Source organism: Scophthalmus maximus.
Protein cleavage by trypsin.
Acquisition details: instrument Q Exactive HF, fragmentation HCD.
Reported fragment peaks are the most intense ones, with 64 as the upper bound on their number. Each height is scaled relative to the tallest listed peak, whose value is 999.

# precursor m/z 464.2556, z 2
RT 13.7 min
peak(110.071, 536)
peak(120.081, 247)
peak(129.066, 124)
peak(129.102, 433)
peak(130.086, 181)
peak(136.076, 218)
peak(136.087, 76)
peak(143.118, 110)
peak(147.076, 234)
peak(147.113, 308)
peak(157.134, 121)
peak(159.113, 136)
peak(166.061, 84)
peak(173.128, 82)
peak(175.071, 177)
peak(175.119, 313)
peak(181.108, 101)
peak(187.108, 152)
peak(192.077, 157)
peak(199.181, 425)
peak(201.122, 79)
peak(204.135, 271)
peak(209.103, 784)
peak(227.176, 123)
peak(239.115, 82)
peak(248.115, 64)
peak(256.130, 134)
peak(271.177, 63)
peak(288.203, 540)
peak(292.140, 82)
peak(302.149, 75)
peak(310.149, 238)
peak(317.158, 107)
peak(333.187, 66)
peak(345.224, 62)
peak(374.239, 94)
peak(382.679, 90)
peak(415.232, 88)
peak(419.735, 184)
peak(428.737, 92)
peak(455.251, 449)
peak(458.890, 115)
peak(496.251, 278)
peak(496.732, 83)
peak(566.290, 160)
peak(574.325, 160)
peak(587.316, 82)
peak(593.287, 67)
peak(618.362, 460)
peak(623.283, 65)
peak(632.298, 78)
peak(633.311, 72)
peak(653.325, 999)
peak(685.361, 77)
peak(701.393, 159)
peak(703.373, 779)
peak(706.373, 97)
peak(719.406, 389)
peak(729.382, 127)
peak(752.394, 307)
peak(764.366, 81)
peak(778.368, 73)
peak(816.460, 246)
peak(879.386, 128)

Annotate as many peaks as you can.
immonium H 110.07; immonium F 120.08; y(1)-H2O 129.10; y(1)-NH3 130.09; y(1) 147.11; a(2) 181.11; y(2)-NH3 187.11; y(2) 204.14; b(2) 209.10; b(3)-H2O 292.14; internal PFG 302.15; b(3) 310.15; y(4) 374.24; internal PFGI 415.23; y(8)-H2O(2+) 419.74; y(8)(2+) 428.74; precursor-H2O(2+) 455.25; b(6)-H2O 593.29; y(6) 618.36; y(7)-H2O 701.39; b(7)-H2O 706.37; y(7) 719.41

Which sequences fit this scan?
AHTPFGIGK (99%)

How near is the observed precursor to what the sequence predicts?
Using the theoretical m/z of 464.2560, one obtains an error of -0.8 ppm.

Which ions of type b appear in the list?
b2 and b3.

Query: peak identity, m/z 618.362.
m/z: 618.362 | Ion: y(6) | Description: the last 6 residues (PFGIGK), charge 1+

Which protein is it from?
RHD domain-containing protein (F2P81_012332, A0A6A4SU50), residues 448 to 456 (not unique: other genes encoding it, 2).